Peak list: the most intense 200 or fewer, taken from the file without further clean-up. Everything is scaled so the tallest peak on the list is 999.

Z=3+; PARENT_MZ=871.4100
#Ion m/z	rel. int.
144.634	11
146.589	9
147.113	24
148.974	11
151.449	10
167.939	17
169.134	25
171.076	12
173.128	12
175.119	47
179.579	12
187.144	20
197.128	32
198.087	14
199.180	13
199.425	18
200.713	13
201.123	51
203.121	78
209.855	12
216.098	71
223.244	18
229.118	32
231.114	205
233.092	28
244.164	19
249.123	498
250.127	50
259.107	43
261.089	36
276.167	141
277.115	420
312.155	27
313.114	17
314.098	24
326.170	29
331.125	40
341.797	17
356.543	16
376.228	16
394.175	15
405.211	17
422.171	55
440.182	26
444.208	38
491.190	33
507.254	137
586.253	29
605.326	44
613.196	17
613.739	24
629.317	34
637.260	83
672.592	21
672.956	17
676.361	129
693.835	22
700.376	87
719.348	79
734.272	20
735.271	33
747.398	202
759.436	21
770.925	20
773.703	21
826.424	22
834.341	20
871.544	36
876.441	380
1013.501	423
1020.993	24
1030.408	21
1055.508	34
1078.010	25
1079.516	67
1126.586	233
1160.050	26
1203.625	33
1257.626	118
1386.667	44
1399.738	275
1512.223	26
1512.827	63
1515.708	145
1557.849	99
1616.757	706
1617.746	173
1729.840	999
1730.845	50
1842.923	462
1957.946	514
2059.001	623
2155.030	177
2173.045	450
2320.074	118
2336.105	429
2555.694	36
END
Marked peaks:
175.119,y1
276.167,y2
405.211,y3
605.326,y5
676.361,y6
747.398,y7
876.441,y8
1013.501,y9
507.254,y9 2+
1126.586,y10
1257.626,y11
629.317,y11 2+
1386.667,y12
693.835,y12 2+
1515.708,y13
1616.757,y14
1729.840,y15
1842.923,y16
1957.946,y17
2059.001,y18
2173.045,y19
2336.105,y20
277.115,b2
440.182,b3
1020.993,y18-H2O 2+
2155.030,y19-H2O
1078.010,y19-H2O 2+
259.107,b2-H2O
422.171,b3-H2O
637.260,b5-H2O
249.123,a2
173.128,int. SL-CO
198.087,int. NT-H2O
201.123,int. SL
216.098,int. NT
229.118,int. DI
261.089,int. EM
313.114,int. NTD-H2O
331.125,int. NTD
444.208,int. NTDI
250.127,a2 M+1
1730.845,y15 M+1
Top hit: EFYNTDIITEEMLHEAASLETR (99%)
Modifications: none; Mass error: -1.2 ppm; Backbone bonds with an ion: 19 of 21; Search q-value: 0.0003; Residues whose order the peaks leave open: E1-F2, S18-L19

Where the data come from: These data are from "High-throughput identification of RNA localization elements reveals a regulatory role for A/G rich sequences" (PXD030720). The sample was sourced from Mus musculus. The sample: material: RNA pull-down eluate from differentiated neuronal cell lysate; extract: desthiobiotinylated RNA affinity purification. Digestion: trypsin. Run on Q Exactive HF. Where isotope peaks gave a fragment's charge, it was converted to its singly charged m/z.